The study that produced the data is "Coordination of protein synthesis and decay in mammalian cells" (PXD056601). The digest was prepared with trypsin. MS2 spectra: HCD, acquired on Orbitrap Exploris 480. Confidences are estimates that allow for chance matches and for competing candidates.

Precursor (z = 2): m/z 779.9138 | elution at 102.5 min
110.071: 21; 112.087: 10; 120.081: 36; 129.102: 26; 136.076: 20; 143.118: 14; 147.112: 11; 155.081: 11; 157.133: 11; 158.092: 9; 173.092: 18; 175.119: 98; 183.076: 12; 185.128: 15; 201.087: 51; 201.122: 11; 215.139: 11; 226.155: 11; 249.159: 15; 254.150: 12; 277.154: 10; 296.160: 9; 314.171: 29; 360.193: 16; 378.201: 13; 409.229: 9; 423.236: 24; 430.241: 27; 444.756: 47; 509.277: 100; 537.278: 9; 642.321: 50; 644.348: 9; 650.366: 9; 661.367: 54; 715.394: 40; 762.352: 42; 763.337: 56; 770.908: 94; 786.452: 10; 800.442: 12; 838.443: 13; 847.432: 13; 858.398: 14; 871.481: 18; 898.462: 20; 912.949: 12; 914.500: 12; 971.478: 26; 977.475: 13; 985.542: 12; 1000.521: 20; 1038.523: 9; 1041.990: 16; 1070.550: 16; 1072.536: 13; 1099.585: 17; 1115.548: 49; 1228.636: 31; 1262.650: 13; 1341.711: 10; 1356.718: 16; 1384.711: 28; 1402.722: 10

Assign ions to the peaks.
509.277 [y8(2+)] | 175.119 [y1] | 770.908 [p-H2O(2+)] | 661.367 [y5] | 201.087 [b2] | 1115.548 [y9-NH3] | 444.756 [y7(2+)] | 715.394 [y12(2+)] | 120.081 [immonium F] | 1228.636 [y10-NH3] | 314.171 [b3] | 1384.711 [b12] | 1000.521 [y8-NH3] | 898.462 [b8] | 871.481 [y7-NH3] | 173.092 [a2] | 1356.718 [a12] | 185.128 [int(AL)] | 183.076 [b2-H2O] | 800.442 [y6-NH3] | 157.133 [int(AL-CO)] | 112.087 [immonium R-NH3] | 1341.711 [y11-NH3] | 158.092 [y1-NH3] | 296.160 [b3-H2O]

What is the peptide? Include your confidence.
EALLDEARPLFER
Match probability: 0.99

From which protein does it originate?
Deoxyhypusine hydroxylase (Dohh, Q99LN9), residues 164 to 176 (shared; other genes: 1).

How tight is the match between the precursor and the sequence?
The theoretical m/z is 779.9148, which gives an error of -1.3 ppm.